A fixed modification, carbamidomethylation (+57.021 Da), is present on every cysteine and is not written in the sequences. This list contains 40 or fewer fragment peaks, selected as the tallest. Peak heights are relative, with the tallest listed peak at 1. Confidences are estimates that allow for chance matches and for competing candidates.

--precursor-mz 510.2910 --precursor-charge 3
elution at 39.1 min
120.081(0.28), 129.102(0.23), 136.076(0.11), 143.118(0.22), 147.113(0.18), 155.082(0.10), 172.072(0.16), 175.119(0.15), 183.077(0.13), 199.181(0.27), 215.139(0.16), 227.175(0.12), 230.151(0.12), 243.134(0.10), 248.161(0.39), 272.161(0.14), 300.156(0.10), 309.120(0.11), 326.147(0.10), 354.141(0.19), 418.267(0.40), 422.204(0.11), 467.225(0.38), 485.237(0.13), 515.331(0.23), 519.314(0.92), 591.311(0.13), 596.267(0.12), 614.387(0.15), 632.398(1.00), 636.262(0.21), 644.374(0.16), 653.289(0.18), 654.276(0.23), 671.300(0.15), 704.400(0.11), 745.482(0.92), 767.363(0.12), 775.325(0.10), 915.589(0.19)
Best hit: EAGNLEGILLTGLTK (near certain, 99%)
Theoretical neutral mass: 1527.8508 Da | Mass error: +0.2 ppm | Explained intensity: 77% | From protein: GATOR2 complex protein MIOS (MIOS, Q9NXC5) | Residues: 642-656 | Taxon: Homo sapiens | Neutral mass: 1527.851 Da | Stretches of unproven order: E1-L5, G12-L13
Fragment annotation: 147.113 -> y1 | 248.161 -> y2 | 418.267 -> y4 | 519.314 -> y5 | 632.398 -> y6 | 745.482 -> y7 | 915.589 -> y9 | 485.237 -> b5 | 671.300 -> b7 | 129.102 -> y1-H2O | 230.151 -> y2-H2O | 614.387 -> y6-H2O | 183.077 -> b2-H2O | 354.141 -> b4-H2O | 467.225 -> b5-H2O | 596.267 -> b6-H2O | 653.289 -> b7-H2O | 654.276 -> b7-NH3 | 767.363 -> b8-NH3 | 172.072 -> int. GN | 199.181 -> int. IL-CO | 215.139 -> int. LT | 227.175 -> int. IL | 243.134 -> int. LE | 272.161 -> int. LTG | 300.156 -> int. LEG

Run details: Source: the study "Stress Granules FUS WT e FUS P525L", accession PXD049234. This sample is of Homo sapiens origin. Sample details: material: stress granule immunoprecipitate; genotype: FUS wild type; treatment: anti-GFP pull-down (GFP-G3BP1); stress: sodium arsenite 0.5 mM. Digestion was done with trypsin. Precursors were fragmented using HCD; instrument: Orbitrap Exploris 480.